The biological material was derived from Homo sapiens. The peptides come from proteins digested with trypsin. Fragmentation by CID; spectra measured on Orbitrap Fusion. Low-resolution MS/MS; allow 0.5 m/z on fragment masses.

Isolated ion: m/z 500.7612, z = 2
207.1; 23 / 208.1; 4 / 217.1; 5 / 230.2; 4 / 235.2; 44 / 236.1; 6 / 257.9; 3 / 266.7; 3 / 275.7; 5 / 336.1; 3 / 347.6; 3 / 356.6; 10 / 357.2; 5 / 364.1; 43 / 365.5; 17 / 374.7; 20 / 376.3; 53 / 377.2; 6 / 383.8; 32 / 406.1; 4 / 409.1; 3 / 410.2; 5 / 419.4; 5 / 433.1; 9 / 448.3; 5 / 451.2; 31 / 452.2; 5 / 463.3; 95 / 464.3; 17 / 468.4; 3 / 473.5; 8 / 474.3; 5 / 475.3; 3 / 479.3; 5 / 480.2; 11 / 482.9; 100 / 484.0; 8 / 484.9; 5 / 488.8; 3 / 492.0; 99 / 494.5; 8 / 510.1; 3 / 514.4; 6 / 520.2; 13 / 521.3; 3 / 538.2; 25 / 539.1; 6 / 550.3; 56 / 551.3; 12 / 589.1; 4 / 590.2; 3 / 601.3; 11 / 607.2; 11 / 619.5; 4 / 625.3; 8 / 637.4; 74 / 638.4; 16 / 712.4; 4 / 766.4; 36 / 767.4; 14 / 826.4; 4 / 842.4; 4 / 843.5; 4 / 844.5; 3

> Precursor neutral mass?
In daltons, 999.508, from (m/z − 1.00728) × 2.

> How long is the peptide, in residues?
7 residues long.

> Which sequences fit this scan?
YAESSSK[+229.1629] [0.99]

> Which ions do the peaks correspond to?
376.3	y1
463.3	y2
550.3	y3
637.4	y4
766.4	y5
383.8	y5++
235.2	b2
364.1	b3
451.2	b4
538.2	b5
625.3	b6
374.7	y5-H2O++
217.1	b2-H2O
433.1	b4-H2O
520.2	b5-H2O
607.2	b6-H2O
207.1	a2
336.1	a3
492.0	precursor-H2O++
377.2	y1 isotope
452.2	b4 isotope
464.3	y2 isotope
521.3	b5-H2O isotope
539.1	b5 isotope
551.3	y3 isotope
638.4	y4 isotope
767.4	y5 isotope

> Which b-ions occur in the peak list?
b2, b3, b4, b5 and b6.

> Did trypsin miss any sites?
Zero.